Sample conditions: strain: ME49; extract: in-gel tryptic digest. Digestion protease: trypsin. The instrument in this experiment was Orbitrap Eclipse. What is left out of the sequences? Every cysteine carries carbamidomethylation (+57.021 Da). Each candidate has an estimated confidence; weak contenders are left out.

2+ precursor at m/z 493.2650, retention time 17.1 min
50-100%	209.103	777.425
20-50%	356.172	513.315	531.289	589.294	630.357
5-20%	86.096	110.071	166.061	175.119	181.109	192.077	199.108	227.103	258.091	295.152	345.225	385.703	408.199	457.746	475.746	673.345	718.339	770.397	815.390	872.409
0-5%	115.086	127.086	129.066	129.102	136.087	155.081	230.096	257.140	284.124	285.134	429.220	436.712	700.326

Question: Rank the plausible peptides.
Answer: AHFVGEVAR (99%)

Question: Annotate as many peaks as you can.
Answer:
110.071	immonium H
175.119	y1
181.109	a2
209.103	b2
257.140	y5-H2O 2+
285.134	HF internal
345.225	y3
356.172	b3
457.746	y8 2+
531.289	y5
630.357	y6
777.425	y7

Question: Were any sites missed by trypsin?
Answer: None were missed.

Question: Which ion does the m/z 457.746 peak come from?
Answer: mz=457.746; ion=y8 2+; description=the last 8 residues (HFVGEVAR), charge 2+